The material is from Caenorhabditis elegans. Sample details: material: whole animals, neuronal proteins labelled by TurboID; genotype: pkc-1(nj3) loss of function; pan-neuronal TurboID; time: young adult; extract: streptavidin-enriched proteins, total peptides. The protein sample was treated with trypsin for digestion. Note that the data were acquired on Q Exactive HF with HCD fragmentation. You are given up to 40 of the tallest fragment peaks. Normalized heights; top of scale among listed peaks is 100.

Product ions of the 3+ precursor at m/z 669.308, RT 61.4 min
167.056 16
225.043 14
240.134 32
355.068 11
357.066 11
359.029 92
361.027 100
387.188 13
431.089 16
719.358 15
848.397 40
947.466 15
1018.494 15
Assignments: 719.36: y6; 848.40: y7 +E; 947.47: y8 +V; 1018.49: y9 +A; 387.19: b3 +EKE; 240.13: b2-H2O
Best candidate: EKEVEDEEAVEAKDEEK (0.90)
PTMs: none; Elemental formula: C82H132N20O38; Cleavages seen: 5 of 16; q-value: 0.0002; Source protein: Heat shock protein 90 (hsp-90, Q18688); Protein positions: 215-231; Taxon: Caenorhabditis elegans; Precursor neutral mass: 2004.902 Da